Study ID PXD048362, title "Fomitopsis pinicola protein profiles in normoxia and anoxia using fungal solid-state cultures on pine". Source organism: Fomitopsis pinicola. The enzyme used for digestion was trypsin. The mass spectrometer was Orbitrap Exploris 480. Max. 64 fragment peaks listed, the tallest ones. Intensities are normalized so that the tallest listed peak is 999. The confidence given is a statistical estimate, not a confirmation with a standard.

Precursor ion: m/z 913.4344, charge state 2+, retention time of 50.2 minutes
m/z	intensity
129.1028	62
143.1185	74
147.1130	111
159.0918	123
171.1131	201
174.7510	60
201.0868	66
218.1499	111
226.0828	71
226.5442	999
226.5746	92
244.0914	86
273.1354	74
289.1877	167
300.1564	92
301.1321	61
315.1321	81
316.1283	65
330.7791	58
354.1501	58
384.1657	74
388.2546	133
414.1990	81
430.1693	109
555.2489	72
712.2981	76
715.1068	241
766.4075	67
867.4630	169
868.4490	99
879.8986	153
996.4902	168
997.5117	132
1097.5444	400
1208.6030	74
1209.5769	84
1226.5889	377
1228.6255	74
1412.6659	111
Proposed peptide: VAENWETETSYQVAAK
Certainty: high
Other candidates: none in contention
Formula: C80H120N20O29; Calculated mass: 1824.8530 Da; Error: +0.7 ppm; Bond coverage: 12 of 15; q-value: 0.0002; Observed mass: 1824.854 Da
Explained peaks:
- 129.1028: y1-H2O
- 143.1185: a2
- 147.1130: y1
- 159.0918: imm W
- 171.1131: b2
- 201.0868: AE internal
- 218.1499: y2
- 226.0828: EN-H2O internal
- 244.0914: EN internal
- 273.1354: NW-CO internal
- 289.1877: y3
- 300.1564: b3
- 301.1321: NW internal
- 315.1321: AEN internal
- 316.1283: WE internal
- 388.2546: y4
- 414.1990: b4
- 430.1693: ENW internal
- 712.2981: b6-NH3
- 766.4075: y7
- 867.4630: y8
- 996.4902: y9
- 1097.5444: y10
- 1209.5769: y11-NH3
- 1226.5889: y11
- 1412.6659: y12